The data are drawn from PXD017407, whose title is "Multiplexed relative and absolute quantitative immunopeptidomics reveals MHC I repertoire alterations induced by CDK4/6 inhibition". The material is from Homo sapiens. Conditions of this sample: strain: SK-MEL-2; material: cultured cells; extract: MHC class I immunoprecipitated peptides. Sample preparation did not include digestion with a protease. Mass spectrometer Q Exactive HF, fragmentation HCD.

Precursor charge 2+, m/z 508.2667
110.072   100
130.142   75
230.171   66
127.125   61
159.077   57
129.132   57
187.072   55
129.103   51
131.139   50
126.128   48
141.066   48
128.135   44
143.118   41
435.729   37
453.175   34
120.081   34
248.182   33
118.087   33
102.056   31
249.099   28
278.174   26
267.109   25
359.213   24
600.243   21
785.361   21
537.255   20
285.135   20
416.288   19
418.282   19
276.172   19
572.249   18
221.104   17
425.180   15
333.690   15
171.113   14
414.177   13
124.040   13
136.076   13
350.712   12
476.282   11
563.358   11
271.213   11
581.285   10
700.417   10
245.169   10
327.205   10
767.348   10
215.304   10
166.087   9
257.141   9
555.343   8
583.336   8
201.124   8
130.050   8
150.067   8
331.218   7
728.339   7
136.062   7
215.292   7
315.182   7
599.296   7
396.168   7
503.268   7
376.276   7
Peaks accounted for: 118.087 y1; 416.288 y4; 563.358 y5; 700.417 y6; 350.712 y6^2+; 187.072 b2; 453.175 b4; 600.243 b5; 728.339 b6; 785.361 b7; 767.348 b7-H2O; 159.077 a2; 425.180 a4; 572.249 a5; 396.168 int(EHF-H2O); 414.177 int(EHF); 102.056 immonium E; 110.072 immonium H; 120.081 immonium F
Interpretation: GEEHFKGLV (0.99)
Molecular formula: C46H70N12O14
Monoisotopic mass: 1014.5134 Da
Intensity explained: 33%
Cleavages seen: 7 of 8
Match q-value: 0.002
Protein: Albumin (ALB, P02769)
Location: 39-47
Species: Bos taurus
Precursor neutral mass: 1014.519 Da
Order not fixed by the main ion series: G1-E2